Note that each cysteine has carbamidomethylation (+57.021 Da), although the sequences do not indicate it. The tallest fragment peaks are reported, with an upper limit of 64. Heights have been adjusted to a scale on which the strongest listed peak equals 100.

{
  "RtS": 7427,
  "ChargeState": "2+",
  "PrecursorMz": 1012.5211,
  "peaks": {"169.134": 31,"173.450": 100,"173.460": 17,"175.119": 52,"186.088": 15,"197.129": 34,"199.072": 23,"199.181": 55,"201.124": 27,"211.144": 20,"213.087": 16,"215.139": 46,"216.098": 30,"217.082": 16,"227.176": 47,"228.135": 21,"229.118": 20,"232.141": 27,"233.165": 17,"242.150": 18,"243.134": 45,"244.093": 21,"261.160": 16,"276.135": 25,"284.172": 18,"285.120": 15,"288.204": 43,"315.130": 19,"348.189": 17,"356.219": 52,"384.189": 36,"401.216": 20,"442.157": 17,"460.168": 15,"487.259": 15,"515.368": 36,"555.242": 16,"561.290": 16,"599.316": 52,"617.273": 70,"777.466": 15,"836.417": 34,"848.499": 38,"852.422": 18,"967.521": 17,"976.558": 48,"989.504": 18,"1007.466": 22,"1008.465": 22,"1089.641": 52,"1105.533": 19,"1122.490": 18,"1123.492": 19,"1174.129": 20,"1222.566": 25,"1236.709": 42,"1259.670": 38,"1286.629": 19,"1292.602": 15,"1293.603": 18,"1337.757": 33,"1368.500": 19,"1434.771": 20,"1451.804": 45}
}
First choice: ESENLNTFLQAFDIVRK
ID confidence: 0.90
Other contenders: -
Modified residues: none | Chemical formula: C90H142N24O29 | Precursor mass error: -4.8 ppm | Share of listed intensity explained: 23% | Backbone bonds with an ion: 10 of 16 | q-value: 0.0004 | From protein: Helix-turn-helix domain-containing protein (HMPREF0397_1932, D5RFE7) | Location: 405-421 | Organism: Fusobacterium nucleatum | Order not shown by the fragments: E1-S2, E3-N4, F12-D13, I14-K17
Fragment assignments: y9 1089.641; y8 976.558; y12 1451.804; y10 1236.709; y7 848.499; y4 515.368; y11 1337.757; b2-H2O 199.072; y12-NH3 1434.771; b4-H2O 442.157; b5-H2O 555.242; b2 217.082; b4 460.168; y6 777.466

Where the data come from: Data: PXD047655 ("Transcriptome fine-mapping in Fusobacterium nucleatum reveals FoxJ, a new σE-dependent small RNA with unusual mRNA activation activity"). Sample species: Fusobacterium nucleatum subsp. nucleatum ATCC 23726. The sample: strain: ATCC 23726; material: cells; genome: NZ_CP028109.1. The proteins underwent trypsin digestion. Acquisition: HCD on Orbitrap Fusion.